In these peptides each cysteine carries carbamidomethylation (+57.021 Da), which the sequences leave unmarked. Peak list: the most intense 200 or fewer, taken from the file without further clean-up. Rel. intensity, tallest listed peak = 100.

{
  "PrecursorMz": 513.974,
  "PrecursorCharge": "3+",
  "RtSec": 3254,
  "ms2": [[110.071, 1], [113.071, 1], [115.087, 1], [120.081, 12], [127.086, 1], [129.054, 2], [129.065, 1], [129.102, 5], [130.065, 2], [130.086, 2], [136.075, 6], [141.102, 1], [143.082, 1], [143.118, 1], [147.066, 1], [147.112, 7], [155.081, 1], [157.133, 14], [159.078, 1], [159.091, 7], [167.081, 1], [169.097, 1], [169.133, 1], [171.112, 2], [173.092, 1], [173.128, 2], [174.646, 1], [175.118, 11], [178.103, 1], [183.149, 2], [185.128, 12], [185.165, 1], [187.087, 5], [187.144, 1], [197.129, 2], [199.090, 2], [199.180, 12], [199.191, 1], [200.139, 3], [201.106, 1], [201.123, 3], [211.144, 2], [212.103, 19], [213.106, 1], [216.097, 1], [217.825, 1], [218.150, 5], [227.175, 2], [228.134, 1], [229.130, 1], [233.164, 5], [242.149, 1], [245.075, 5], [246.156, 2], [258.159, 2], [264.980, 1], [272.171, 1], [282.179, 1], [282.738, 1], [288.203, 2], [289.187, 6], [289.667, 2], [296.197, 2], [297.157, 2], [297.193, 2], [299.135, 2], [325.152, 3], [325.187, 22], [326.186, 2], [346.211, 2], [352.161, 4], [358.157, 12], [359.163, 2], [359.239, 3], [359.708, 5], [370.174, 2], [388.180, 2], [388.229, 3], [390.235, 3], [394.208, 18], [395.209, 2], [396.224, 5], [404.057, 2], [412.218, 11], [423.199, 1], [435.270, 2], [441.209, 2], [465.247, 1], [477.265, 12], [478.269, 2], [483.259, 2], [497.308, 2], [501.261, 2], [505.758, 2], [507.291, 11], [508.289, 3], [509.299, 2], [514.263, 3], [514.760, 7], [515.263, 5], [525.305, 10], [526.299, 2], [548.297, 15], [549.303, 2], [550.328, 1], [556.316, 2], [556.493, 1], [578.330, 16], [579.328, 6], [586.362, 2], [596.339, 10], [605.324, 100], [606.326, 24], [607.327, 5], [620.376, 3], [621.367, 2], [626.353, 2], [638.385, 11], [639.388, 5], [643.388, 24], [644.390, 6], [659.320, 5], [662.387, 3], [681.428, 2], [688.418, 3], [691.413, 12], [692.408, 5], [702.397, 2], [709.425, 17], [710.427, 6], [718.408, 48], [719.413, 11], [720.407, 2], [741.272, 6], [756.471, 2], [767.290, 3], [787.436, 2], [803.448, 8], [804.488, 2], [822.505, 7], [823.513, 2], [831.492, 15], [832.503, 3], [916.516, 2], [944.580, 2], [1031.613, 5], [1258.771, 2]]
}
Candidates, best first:
1) IAPNLSIIIGASTAAK, near certain
Mods: none
Formula: C69H122N18O21
Intensity explained: 63%
Bond coverage: 14 of 15
Organism: Homo sapiens
Neutral mass: 1538.900 Da
Residues the ladder does not order: I1-A2
Annotated peaks:
147.112,y1
218.150,y2
289.187,y3
390.235,y4
477.265,y5
548.297,y6
605.324,y7
718.408,y8
359.708,y8++
831.492,y9
944.580,y10
1031.613,y11
185.128,b2
282.179,b3
396.224,b4
596.339,b6
709.425,b7
822.505,b8
129.102,y1-H2O
130.086,y1-NH3
200.139,y2-H2O
201.123,y2-NH3
578.330,b6-H2O
691.413,b7-H2O
804.488,b8-H2O
157.133,a2
681.428,a7
115.087,AA-CO internal
129.065,GA internal
141.102,AP-CO internal
143.082,AA internal
143.118,IG-CO internal
155.081,TA-H2O internal
159.078,AS internal
169.097,AP internal
171.112,IG internal
173.092,TA internal
199.180,II-CO internal
212.103,PN internal
216.097,GAS internal
227.175,II internal
228.134,NL internal
242.149,IGA internal
325.187,PNL internal
412.218,PNLS internal
525.305,PNLSI internal
638.385,PNLSII internal
213.106,PN internal isotope
478.269,y5 isotope
549.303,y6 isotope
579.328,b6-H2O isotope
606.326,y7 isotope
607.327,y7 2nd isotope
639.388,PNLSII internal isotope
710.427,b7 isotope
719.413,y8 isotope
823.513,b8 isotope

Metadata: The sample derives from Homo sapiens. Precursors were fragmented using HCD.